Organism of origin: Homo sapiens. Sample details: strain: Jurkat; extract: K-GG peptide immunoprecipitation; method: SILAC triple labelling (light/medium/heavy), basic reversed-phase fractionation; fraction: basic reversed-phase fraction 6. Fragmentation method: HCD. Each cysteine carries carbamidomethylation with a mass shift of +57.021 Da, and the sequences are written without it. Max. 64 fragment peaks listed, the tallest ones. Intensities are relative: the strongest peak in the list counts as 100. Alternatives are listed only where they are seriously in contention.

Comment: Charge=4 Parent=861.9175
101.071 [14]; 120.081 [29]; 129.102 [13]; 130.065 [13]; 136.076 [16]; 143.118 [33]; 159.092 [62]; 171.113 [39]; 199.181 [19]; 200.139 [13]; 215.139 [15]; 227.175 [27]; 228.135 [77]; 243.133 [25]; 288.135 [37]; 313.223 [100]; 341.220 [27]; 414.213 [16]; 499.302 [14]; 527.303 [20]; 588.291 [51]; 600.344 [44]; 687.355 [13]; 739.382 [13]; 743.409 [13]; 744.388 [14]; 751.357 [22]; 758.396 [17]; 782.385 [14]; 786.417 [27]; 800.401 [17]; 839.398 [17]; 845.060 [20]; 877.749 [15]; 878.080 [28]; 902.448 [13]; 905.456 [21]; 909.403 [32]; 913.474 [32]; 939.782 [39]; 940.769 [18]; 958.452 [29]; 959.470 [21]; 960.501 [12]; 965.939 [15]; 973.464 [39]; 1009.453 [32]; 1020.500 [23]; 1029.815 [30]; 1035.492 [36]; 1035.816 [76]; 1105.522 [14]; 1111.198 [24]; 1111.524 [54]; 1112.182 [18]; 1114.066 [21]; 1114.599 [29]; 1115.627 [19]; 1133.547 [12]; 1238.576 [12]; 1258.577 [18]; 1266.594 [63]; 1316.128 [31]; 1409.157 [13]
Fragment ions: y11 1258.58; y23 2+ 1266.59; y24 2+ +V 1316.13; y24 3+ 877.75; y25 2+ +W 1409.16; y25 3+ 939.78; y26 3+ +T 973.46; y27 3+ +W 1035.49; y30 3+ +GGI 1111.20; b2 +IG 171.11; b3 +G 228.14; b4 +I 341.22; b5 +W 527.30; a2 143.12; a3 200.14; a4 313.22; a5 499.30; internal GGIW 414.21; Imm-W 159.09; y24 3+ isotope 878.08; y30 3+ isotope 1111.52
Top candidate: IGGIWTWVGTNKSLTEEAENWGDGEPNNKKN
Estimated confidence: high, 90%
Precursor error: +0.8 ppm | Matched intensity: 44% | Bonds covered: 9 of 30 | Protein match: L-selectin (SELL, P14151) | Species: Homo sapiens | Order taken from the database: G9-N20, W21-N31